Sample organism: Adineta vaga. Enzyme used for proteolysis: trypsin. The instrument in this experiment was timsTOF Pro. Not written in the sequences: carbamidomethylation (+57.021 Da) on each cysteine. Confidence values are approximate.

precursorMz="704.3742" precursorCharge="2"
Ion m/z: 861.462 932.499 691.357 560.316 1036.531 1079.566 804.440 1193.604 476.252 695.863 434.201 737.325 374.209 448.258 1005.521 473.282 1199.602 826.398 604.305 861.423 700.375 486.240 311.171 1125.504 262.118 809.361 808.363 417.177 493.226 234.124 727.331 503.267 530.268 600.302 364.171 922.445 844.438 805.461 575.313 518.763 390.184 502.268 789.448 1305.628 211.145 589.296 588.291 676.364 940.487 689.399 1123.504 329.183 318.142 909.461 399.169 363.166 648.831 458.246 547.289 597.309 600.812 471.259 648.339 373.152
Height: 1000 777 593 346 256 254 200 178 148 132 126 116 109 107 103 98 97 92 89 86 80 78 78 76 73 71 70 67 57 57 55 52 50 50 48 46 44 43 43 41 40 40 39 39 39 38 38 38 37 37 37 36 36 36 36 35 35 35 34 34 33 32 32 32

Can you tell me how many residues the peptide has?
13 residues.

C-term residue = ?
Residue: arginine (R).

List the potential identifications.
1. LTNFAGIMSQGLR - high

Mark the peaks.
  234.124 int(NF-CO)
  262.118 int(NF)
  311.171 b3-H2O
  329.183 b3
  363.166 int(TNF)
  434.201 int(TNFA)
  448.258 a4
  473.282 y4
  476.252 b4
  547.289 b5
  560.316 y5
  597.309 y11^2
  604.305 b6
  691.357 y6
  695.863 parent-NH3^2
  804.440 y7
  844.438 y8-NH3
  861.462 y8
  932.499 y9
  1079.566 y10
  1193.604 y11

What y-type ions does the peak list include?
y4, y5, y6, y7, y8, y9, y10 and y11.

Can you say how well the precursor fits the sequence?
Error in ppm: -0.1 (calculated m/z 704.3743).